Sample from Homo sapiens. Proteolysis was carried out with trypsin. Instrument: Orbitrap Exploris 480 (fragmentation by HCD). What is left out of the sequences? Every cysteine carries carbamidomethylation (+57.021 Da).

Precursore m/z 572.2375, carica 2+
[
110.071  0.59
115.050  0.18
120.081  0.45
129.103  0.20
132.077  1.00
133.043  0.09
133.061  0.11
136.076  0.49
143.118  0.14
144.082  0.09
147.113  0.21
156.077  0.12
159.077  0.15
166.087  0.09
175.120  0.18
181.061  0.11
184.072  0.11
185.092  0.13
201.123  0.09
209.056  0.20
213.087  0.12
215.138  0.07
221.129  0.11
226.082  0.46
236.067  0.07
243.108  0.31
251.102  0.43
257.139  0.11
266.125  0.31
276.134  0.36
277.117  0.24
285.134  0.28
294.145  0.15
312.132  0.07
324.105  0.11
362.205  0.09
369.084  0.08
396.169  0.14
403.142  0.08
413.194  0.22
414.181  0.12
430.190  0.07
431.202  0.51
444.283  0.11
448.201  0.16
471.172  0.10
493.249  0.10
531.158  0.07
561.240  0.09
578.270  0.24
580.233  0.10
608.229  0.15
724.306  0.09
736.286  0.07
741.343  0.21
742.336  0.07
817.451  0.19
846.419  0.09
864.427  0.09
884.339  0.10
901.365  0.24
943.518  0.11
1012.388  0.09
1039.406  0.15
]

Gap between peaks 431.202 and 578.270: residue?
The gap comes to 147.068. The residue that fits is phenylalanine (F), residue mass 147.068.

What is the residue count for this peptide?
The peptide has 8 residues.

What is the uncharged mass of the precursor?
Using (m/z − 1.00728) × 2, the mass is 1142.460 Da.

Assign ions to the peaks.
166.087 [y1], 294.145 [y2], 431.202 [y3], 578.270 [y4], 741.343 [y5], 901.365 [y6], 243.108 [b2], 403.142 [b3], 276.134 [y2-H2O], 277.117 [y2-NH3], 413.194 [y3-H2O], 414.181 [y3-NH3], 561.240 [y4-NH3], 724.306 [y5-NH3], 884.339 [y6-NH3], 1012.388 [y7-NH3], 226.082 [b2-NH3], 448.201 [YFH internal], 471.172 [CYF internal], 608.229 [CYFH internal], 110.071 [imm(H)], 120.081 [imm(F)], 133.043 [imm(C(cam))], 136.076 [imm(Y)]

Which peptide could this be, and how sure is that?
1. NQCYFHQF (99%)

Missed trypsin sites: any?
No.

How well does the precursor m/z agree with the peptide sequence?
The theoretical m/z is 572.2375, which gives an error of +0.1 ppm.

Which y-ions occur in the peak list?
y1, y2, y3, y4, y5 and y6.